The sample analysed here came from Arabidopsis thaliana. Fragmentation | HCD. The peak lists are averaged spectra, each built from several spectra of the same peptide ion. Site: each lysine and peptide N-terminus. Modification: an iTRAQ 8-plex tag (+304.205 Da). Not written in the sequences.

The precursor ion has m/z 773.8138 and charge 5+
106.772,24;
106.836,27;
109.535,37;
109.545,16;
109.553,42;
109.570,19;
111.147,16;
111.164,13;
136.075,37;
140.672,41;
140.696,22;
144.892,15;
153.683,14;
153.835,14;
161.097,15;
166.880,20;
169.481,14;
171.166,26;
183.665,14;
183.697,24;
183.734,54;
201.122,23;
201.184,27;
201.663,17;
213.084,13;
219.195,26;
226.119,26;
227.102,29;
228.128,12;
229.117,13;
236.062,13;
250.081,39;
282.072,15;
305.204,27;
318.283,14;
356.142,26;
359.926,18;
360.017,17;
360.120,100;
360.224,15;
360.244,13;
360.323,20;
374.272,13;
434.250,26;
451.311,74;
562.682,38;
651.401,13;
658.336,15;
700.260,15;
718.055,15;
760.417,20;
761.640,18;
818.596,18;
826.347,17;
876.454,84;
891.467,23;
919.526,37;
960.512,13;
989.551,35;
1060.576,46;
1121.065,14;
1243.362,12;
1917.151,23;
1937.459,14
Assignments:
451.311 → y1 +K
919.526 → y5
434.250 → b1 +E
876.454 → b5
989.551 → b6 +L
1060.576 → b7 +A
356.142 → int PEE
136.075 → Imm-Y
Assignment: ELVDDLAMQAVANPQVQYVSIEDIPEEIK
Est. probability: 60%
Competing matches: something else - 40%